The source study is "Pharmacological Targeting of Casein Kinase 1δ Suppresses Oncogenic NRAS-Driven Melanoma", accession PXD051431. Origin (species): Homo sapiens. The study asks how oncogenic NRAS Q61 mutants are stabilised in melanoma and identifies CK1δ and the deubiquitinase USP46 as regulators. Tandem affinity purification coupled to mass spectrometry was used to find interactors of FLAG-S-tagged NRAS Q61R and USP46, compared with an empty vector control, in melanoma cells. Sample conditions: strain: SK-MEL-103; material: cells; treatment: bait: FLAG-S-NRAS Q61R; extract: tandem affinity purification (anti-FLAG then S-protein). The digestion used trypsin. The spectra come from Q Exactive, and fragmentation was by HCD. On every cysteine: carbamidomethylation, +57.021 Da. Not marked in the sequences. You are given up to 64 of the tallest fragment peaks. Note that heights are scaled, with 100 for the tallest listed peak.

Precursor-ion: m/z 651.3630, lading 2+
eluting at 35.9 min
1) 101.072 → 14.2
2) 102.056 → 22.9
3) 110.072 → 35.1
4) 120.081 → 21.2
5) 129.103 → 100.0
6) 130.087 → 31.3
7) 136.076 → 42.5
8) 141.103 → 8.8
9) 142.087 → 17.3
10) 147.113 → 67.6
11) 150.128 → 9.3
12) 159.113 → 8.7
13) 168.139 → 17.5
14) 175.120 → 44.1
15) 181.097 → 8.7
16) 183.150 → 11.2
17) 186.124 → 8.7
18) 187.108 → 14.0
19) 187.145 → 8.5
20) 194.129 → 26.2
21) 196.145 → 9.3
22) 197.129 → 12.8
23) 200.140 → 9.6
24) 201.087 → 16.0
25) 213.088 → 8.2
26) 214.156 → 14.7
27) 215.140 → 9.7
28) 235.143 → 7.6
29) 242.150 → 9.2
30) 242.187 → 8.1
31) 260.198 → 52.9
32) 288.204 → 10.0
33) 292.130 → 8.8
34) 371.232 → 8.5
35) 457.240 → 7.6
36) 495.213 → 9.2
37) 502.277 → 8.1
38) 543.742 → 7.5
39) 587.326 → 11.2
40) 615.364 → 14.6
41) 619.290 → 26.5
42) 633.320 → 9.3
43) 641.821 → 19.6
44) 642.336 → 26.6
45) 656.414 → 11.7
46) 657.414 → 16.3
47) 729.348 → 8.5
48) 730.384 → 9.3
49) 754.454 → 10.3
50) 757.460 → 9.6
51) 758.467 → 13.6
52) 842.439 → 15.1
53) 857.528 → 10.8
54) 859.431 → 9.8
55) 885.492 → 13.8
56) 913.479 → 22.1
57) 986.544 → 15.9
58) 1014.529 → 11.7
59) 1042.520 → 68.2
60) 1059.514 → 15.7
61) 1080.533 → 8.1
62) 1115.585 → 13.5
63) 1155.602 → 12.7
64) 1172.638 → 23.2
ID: LRDNETLAELK [0.99]
PTMs: none
Mass error: +9.8 ppm
Intensity explained: 38%
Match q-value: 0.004
Source protein: Tropomodulin-3 (TMOD3, Q9NYL9)
Organism: Homo sapiens
Peptide ends: one end was not made by the enzyme
Fragment matches:
1) 101.072 → 14.2 ?
2) 102.056 → 22.9 imm. E
3) 110.072 → 35.1 ?
4) 120.081 → 21.2 ?
5) 129.103 → 100.0 y_1-H2O
6) 130.087 → 31.3 y_1-NH3
7) 136.076 → 42.5 ?
8) 141.103 → 8.8 ?
9) 142.087 → 17.3 ?
10) 147.113 → 67.6 y_1
11) 150.128 → 9.3 ?
12) 159.113 → 8.7 ?
13) 168.139 → 17.5 ?
14) 175.120 → 44.1 ?
15) 181.097 → 8.7 ?
16) 183.150 → 11.2 ?
17) 186.124 → 8.7 ?
18) 187.108 → 14.0 ?
19) 187.145 → 8.5 ?
20) 194.129 → 26.2 ?
21) 196.145 → 9.3 ?
22) 197.129 → 12.8 ?
23) 200.140 → 9.6 ?
24) 201.087 → 16.0 ?
25) 213.088 → 8.2 ?
26) 214.156 → 14.7 ?
27) 215.140 → 9.7 ?
28) 235.143 → 7.6 ?
29) 242.150 → 9.2 ?
30) 242.187 → 8.1 y_2-H2O
31) 260.198 → 52.9 y_2
32) 288.204 → 10.0 ?
33) 292.130 → 8.8 ?
34) 371.232 → 8.5 y_3-H2O
35) 457.240 → 7.6 b_8++
36) 495.213 → 9.2 ?
37) 502.277 → 8.1 ?
38) 543.742 → 7.5 ?
39) 587.326 → 11.2 ?
40) 615.364 → 14.6 ?
41) 619.290 → 26.5 ?
42) 633.320 → 9.3 ?
43) 641.821 → 19.6 ?
44) 642.336 → 26.6 ?
45) 656.414 → 11.7 ?
46) 657.414 → 16.3 ?
47) 729.348 → 8.5 b_6
48) 730.384 → 9.3 ?
49) 754.454 → 10.3 ?
50) 757.460 → 9.6 ?
51) 758.467 → 13.6 ?
52) 842.439 → 15.1 b_7
53) 857.528 → 10.8 ?
54) 859.431 → 9.8 ?
55) 885.492 → 13.8 ?
56) 913.479 → 22.1 b_8
57) 986.544 → 15.9 ?
58) 1014.529 → 11.7 a_9
59) 1042.520 → 68.2 b_9
60) 1059.514 → 15.7 ?
61) 1080.533 → 8.1 ?
62) 1115.585 → 13.5 ?
63) 1155.602 → 12.7 b_10
64) 1172.638 → 23.2 ?